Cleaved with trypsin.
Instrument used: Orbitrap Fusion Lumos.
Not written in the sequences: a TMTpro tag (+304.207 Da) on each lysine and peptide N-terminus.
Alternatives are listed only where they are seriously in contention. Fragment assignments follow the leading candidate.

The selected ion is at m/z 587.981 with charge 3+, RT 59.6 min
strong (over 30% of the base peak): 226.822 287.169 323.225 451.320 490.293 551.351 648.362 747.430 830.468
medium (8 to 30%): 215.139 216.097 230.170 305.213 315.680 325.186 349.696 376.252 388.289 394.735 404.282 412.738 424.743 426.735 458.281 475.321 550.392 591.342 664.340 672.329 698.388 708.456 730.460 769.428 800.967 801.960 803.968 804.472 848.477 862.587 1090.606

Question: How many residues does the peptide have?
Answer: 14 residues in total.

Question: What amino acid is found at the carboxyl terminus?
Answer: It is asparagine (N).

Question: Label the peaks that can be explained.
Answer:
m/z 672.329: y6
m/z 376.252: b1
m/z 490.293: b2
m/z 591.342: b3
m/z 648.362: b4
m/z 747.430: b5
m/z 848.477: b6
m/z 1090.606: b8
m/z 830.468: b6-H2O
m/z 325.186: PIN internal
m/z 305.213: cleaved tag

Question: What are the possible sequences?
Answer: ANTGVTLEPINSQN 99%

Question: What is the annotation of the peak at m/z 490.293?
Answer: At m/z 490.293: b2, corresponding to the first 2 residues (AN), charge 1+.

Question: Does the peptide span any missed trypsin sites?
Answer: No.

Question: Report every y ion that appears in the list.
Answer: y6.